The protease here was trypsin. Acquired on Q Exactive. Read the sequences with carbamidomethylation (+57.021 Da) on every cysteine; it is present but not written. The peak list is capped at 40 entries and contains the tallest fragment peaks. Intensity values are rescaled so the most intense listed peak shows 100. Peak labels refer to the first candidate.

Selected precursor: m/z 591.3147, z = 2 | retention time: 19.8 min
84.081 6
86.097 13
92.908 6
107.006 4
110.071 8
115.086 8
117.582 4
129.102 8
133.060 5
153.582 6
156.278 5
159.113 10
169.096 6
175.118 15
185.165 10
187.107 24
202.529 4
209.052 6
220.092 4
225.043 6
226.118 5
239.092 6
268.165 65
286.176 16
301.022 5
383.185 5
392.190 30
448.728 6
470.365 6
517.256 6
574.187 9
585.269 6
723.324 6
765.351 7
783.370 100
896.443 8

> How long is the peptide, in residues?
It has 11 residues.

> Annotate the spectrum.
86.10: Imm-L/I, 110.07: Imm-H, 159.11: a2, 169.10: b2-H2O, 175.12: y1, 187.11: b2, 268.17: b3-H2O, 286.18: b3, 383.19: y7-H2O++, 392.19: y7++, 448.73: y8++, 585.27: y5, 765.35: y7-H2O, 783.37: y7, 896.44: y8

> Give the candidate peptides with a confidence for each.
VSVLPTSHGER
Est. probability: 0.99